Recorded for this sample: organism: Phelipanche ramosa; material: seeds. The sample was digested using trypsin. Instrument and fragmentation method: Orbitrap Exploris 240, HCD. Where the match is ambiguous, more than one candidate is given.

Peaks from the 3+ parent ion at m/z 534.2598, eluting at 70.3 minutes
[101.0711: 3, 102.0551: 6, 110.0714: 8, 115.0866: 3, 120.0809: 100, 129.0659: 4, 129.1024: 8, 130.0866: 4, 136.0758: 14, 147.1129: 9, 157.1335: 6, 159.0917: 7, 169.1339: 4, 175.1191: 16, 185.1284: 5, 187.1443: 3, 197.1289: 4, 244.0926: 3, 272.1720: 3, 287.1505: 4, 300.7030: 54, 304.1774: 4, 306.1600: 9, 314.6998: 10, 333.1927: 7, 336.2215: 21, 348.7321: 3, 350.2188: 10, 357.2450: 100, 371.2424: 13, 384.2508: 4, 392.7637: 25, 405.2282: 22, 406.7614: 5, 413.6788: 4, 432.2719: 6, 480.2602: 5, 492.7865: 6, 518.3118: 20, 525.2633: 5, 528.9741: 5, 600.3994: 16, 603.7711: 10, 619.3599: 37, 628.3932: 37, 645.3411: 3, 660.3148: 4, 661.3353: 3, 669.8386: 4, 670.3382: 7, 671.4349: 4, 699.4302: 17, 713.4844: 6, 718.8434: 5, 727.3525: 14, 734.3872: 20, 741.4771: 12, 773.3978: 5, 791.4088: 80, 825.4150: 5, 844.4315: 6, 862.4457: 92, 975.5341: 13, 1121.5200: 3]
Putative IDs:
- FN[+0.9840]GGGHVNHSIFWK	very low
Ion assignments: {"110.0714": "Imm-H", "120.0809": "Imm-F", "129.1024": "y1-H2O", "130.0866": "y1-NH3", "147.1129": "y1", "159.0917": "Imm-W", "333.1927": "y2", "480.2602": "y3", "669.8386": "y12²⁺", "718.8434": "y13-NH3²⁺", "727.3525": "y13²⁺", "1121.5200": "b11"}